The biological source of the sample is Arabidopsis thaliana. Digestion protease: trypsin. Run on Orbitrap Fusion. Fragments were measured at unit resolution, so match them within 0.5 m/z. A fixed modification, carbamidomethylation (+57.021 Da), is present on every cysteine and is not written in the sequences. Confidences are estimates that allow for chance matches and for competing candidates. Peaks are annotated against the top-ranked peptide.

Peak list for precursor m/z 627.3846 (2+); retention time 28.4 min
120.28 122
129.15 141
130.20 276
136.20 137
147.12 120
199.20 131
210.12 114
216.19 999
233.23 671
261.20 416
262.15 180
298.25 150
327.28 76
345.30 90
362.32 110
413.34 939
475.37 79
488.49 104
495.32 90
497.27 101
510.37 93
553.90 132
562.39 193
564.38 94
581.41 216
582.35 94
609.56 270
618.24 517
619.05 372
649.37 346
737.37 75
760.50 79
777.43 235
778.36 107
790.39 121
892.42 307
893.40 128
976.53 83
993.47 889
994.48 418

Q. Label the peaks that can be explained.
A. 129.15 -> y1-H2O | 147.12 -> y1 | 233.23 -> a2 | 261.20 -> b2 | 262.15 -> y2 | 488.49 -> y9-H2O++ | 497.27 -> y9++ | 553.90 -> y10++ | 618.24 -> precursor-H2O++ | 976.53 -> y9-NH3 | 993.47 -> y9 | 994.48 -> y9 M+1

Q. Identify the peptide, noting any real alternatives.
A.
- FLLLIVHGVDK 0.90

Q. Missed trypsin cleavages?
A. The peptide contains none.